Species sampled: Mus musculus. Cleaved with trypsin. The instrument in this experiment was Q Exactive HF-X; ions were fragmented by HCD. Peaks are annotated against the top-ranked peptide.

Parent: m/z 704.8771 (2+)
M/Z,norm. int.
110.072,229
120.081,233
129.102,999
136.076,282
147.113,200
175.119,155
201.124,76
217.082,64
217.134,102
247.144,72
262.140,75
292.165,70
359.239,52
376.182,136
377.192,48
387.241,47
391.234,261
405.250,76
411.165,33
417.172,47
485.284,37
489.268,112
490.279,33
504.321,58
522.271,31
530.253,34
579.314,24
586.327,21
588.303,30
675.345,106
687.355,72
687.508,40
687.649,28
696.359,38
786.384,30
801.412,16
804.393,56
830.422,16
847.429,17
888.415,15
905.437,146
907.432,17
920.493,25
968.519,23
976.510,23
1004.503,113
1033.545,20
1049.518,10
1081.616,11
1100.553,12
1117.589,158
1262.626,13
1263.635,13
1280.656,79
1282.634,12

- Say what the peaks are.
  129.102 y1-H2O
136.076 immonium Y
147.113 y1
262.140 y2
292.165 b2
376.182 y3
387.241 b3-H2O
405.250 b3
489.268 y4
504.321 b4
675.345 y5
696.359 precursor-NH3 2+
786.384 y6-H2O
804.393 y6
888.415 y7-NH3
905.437 y7
920.493 b7
1004.503 y8
1100.553 y9-NH3
1117.589 y9
1262.626 b10
1263.635 y10-NH3
1280.656 y10

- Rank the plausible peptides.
  KYLVTEWLNDK
Confidence: 99%
Other candidates: none close

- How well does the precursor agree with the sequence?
  Theory gives m/z 704.8772; the error is then -0.1 ppm.

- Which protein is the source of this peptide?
  Histone-lysine N-methyltransferase SETD5 (Setd5, Q5XJV7), residues 701 to 711.